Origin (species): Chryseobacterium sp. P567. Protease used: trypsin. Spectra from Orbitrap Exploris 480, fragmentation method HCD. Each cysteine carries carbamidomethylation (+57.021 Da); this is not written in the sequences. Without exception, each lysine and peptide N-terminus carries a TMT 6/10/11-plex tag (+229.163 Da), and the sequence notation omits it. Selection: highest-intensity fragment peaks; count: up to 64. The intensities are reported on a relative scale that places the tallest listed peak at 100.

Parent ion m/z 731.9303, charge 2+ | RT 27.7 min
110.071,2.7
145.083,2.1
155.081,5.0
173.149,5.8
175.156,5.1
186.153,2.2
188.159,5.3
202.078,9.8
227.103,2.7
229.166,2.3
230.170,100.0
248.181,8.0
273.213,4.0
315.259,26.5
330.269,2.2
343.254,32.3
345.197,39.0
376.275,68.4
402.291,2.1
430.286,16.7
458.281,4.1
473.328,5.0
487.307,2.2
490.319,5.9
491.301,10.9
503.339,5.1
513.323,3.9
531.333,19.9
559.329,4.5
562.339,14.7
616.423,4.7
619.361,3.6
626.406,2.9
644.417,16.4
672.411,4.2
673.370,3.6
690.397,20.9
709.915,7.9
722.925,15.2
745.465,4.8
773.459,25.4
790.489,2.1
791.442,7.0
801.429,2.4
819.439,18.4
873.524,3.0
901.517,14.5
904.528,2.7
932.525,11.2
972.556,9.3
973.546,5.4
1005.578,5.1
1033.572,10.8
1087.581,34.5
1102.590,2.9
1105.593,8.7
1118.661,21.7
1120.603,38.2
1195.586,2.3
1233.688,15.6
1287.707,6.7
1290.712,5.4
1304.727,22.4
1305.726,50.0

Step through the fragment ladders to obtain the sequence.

For precursor m/z 731.9303 and charge 2+: neutral mass 1461.846 Da.

y-ion ladder, read starting at the C-terminus, from H2O plus a proton (19.018):
y1 376.275: +357.257 = K(+229.16)
y2 490.319: +114.044 = N
y3 619.361: +129.042 = E
y4 690.397: +71.036 = A
y5 791.442: +101.045 = T
y6 904.528: +113.086 = L/I
y7 1005.578: +101.050 = T
y8 1118.661: +113.083 = L/I
Gap between the last y ion and the whole peptide (MH+): 344.19 = a mass that would fit D, after taking off the terminal +229.16

b ions, from the N-terminus, starting at a proton (1.007):
b1 345.197: +344.190 = a mass that would fit D, after taking off the terminal +229.16
b2 458.281: +113.084 = L/I
b3 559.329: +101.048 = T
b4 672.411: +113.082 = L/I
b5 773.459: +101.048 = T
b7 973.546: +200.087 = a gap consistent with A + E
b8 1087.581: +114.035 = N
Between the last b ion and the whole peptide (MH+ - H2O): 357.26 = K(+229.16)

So far the sequence reads {344.190}LTLTAENK, with masses in place of the unread parts. L is written for L/I.

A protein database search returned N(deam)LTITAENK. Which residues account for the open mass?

344.190: (tmt)-N(deam), 344.190 by calculation
The whole peptide comes to 1461.844 Da, against 1461.846 measured.

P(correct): 0.99
Peak assignments: [(230.170, "tag ion"), (345.197, "b1"), (376.275, "y1"), (430.286, "a2"), (458.281, "b2"), (490.319, "y2"), (531.333, "a3"), (559.329, "b3"), (619.361, "y3"), (644.417, "a4"), (672.411, "b4"), (673.370, "y4-NH3"), (690.397, "y4"), (722.925, "prec-H2O²⁺"), (745.465, "a5"), (773.459, "b5"), (791.442, "y5"), (904.528, "y6"), (973.546, "b7"), (1005.578, "y7"), (1087.581, "b8"), (1118.661, "y8")]